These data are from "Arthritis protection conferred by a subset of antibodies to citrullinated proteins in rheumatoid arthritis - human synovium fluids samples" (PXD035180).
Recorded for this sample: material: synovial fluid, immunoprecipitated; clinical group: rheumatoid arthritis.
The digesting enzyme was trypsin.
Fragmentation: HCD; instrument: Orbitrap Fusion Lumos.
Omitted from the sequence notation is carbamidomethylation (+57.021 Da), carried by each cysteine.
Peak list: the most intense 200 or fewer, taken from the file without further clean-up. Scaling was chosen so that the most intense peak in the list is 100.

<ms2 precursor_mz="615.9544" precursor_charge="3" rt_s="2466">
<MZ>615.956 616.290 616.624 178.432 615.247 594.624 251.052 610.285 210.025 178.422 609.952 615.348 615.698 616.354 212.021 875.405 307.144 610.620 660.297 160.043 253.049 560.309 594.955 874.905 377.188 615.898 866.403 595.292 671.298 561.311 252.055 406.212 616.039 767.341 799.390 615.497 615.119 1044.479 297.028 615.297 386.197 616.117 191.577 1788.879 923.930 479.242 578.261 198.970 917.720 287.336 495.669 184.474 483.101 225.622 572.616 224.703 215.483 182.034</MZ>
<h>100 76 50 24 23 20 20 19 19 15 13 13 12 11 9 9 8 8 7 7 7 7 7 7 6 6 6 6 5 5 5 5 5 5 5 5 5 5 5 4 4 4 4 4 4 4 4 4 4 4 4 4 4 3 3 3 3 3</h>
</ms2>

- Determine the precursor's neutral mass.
  Mass (neutral) 1844.841 Da, computed as (m/z − 1.00728) × 3.

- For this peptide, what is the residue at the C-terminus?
  Lysine, written K.

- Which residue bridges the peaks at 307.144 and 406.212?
  The distance between the peaks is 99.068, which fits the residue mass of valine (V), 99.068.

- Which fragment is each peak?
  m/z 307.144: y2
m/z 406.212: y3
m/z 386.197: y6^2
m/z 1044.479: y9
m/z 660.297: y11^2
m/z 767.341: y13^2
m/z 874.905: y15^2
m/z 671.298: b12^2
m/z 377.188: y6-H2O^2
m/z 578.261: y10-NH3^2
m/z 866.403: y15-NH3^2
m/z 594.624: precursor-CH4SO^3
m/z 609.952: precursor-H2O^3
m/z 610.285: precursor-NH3^3
m/z 615.956: precursor^3
m/z 594.955: precursor-CH4SO^3 isotope
m/z 595.292: precursor-CH4SO^3 2nd isotope
m/z 610.620: precursor-NH3^3 isotope
m/z 616.290: precursor^3 isotope
m/z 616.624: precursor^3 2nd isotope
m/z 875.405: y15^2 isotope

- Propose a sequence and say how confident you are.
  1) PSKDVM[+15.9949]QGTDEHVVCK 0.99

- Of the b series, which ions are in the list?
  b12.

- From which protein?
  Immunoglobulin heavy constant mu (IGHM, P01871), residues 74 to 89.